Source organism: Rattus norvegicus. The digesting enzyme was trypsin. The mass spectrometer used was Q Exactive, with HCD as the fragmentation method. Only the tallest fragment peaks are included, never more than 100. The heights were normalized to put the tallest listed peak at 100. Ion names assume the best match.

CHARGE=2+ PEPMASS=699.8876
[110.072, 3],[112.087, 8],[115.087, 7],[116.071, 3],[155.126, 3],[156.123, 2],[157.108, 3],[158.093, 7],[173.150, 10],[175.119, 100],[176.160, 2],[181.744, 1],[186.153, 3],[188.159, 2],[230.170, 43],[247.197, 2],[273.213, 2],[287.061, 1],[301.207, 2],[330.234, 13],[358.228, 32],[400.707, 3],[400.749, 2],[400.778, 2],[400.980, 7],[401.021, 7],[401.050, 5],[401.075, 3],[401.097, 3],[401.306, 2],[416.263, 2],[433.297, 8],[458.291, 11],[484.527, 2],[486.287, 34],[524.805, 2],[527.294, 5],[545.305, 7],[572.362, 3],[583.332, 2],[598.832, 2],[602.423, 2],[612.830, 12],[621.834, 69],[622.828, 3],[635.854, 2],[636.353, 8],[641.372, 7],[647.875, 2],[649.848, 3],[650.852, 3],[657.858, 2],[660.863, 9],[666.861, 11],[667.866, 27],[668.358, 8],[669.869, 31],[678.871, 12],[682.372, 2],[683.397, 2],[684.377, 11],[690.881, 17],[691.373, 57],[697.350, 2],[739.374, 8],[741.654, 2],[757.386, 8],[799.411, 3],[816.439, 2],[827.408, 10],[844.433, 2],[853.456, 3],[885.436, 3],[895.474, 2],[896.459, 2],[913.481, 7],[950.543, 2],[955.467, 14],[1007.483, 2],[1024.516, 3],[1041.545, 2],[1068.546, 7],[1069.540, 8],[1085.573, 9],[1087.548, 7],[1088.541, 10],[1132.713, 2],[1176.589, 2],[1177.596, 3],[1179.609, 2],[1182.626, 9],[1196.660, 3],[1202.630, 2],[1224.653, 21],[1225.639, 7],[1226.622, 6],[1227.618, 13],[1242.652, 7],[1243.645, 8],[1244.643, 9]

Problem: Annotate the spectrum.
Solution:
Imm-R-NH3: 112.087
y1-H2O: 157.108
y1-NH3: 158.093
y1: 175.119
intact tag: 230.170
a1: 330.234
b1: 358.228
a2: 458.291
b2: 486.287
internal-EQLR: 527.294
y4: 572.362
b8^2+: 612.830
y5-H2O: 683.397
y5-NH3: 684.377
prec-H2O^2+: 690.881
prec-NH3^2+: 691.373
internal-PDEQLR: 739.374
y6-NH3: 799.411
y6: 816.439
b5: 827.408
y7-H2O: 895.474
y7-NH3: 896.459
y7: 913.481
b6: 955.467
y8-NH3: 1024.516
y8: 1041.545
b7: 1068.546
a8: 1196.660
b8: 1224.653

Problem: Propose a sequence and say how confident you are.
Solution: [TMT6plex]-QQPDEQLRR (99%)

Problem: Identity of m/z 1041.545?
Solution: The peak at m/z 1041.545 is the ion y8, which here means the last 8 residues (QPDEQLRR), charge 1+.

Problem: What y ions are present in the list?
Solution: y1, y4, y6, y7 and y8.